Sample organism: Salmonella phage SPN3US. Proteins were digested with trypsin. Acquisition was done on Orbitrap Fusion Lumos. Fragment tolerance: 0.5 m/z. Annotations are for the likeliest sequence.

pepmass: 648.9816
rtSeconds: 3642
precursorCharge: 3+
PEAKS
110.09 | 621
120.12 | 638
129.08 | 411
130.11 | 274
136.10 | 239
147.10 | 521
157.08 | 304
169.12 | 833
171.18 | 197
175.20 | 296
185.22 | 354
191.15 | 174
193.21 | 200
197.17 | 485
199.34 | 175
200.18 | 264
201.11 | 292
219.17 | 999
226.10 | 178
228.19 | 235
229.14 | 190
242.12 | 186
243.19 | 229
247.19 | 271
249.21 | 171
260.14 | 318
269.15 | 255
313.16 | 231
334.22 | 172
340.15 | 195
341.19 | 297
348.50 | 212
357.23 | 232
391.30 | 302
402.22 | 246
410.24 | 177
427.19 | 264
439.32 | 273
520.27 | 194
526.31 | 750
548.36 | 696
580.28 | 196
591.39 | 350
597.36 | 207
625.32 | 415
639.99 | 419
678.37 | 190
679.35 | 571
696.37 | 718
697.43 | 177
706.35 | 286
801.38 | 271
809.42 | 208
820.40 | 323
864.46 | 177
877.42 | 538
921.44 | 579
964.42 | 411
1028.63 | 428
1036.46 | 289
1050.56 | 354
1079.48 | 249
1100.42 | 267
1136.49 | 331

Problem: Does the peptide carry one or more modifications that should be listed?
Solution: No modifications to list.

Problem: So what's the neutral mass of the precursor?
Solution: Applying (m/z − 1.00728) × 3 yields 1943.923 Da.

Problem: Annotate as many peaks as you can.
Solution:
y1: 147.10
y2: 260.14
y3: 391.30
y4: 520.27
y5: 591.39
y6: 706.35
y7: 820.40
y8: 877.42
y8++: 439.32
y9: 964.42
y10: 1079.48
y11: 1136.49
b2: 185.22
b3: 313.16
b4: 427.19
b5: 526.31
b7: 696.37
b8: 809.42
y1-H2O: 129.08
y2-H2O: 242.12
y2-NH3: 243.19
b7-NH3: 679.35
a2: 157.08
a6: 597.36
b6 or y12++: 625.32
b7 13C: 697.43

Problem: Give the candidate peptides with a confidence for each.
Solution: SPQNVVAIGDSGNDAEMLK (confidence 99%)

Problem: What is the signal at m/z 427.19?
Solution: The signal at m/z 427.19 is annotated b4: the first 4 residues (SPQN), charge 1+.

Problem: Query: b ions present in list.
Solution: b2, b3, b4, b5, b7 and b8.

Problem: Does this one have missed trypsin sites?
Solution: No.

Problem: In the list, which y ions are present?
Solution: y1, y2, y3, y4, y5, y6, y7, y8, y9, y10 and y11.